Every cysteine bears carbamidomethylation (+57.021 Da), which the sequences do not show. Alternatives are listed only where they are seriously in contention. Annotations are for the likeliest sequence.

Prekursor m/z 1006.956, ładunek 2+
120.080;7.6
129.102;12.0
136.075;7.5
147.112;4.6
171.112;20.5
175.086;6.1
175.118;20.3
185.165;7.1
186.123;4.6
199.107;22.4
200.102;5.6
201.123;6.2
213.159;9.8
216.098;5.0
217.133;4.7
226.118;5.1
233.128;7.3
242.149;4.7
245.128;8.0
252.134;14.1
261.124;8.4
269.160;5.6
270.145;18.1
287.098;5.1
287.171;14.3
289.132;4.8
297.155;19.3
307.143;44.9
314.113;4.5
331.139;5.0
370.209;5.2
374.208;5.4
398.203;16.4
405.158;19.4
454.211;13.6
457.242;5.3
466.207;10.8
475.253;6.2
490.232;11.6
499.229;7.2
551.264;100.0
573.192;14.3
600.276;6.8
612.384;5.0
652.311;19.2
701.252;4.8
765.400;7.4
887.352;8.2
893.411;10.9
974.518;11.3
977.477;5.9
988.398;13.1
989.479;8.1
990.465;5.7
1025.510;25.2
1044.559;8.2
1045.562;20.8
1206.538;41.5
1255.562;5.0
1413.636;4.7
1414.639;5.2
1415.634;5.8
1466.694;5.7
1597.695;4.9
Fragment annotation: 175.12: y1+ +R, 466.21: y3+ +QM[Dioxidation], 893.41: y7+, 1206.54: y10+ +PTD, 1466.69: y12+ +FI, 287.10: b3+ +GND, 120.08: Imm-F
Candidates:
- GNDLM[Oxidation]FIPTDAQIDQM[Dioxidation]R, long shot, 35%
- another sequence or form, likely, 65%
Measured neutral mass: 2011.897 Da

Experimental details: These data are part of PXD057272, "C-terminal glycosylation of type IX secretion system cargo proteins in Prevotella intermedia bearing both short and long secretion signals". Source organism: Prevotella intermedia ATCC 25611 = DSM 20706. Anaerobic culture 24 h; membrane, vesicle and culture fluid fractions; partial TFMS deglycosylation; SDS-PAGE into 12 gel segments, in-gel trypsin digestion; nanoLC-MS/MS on Orbitrap Fusion Lumos with FAIMS (-25/-45 V), HCD and targeted CID. The sample: strain: ATCC 25611; medium: brain-heart infusion and tryptic soy broth with hemin, vitamin K and cysteine; time: 24 h growth. Protease used: trypsin. Spectra from Orbitrap Fusion Lumos.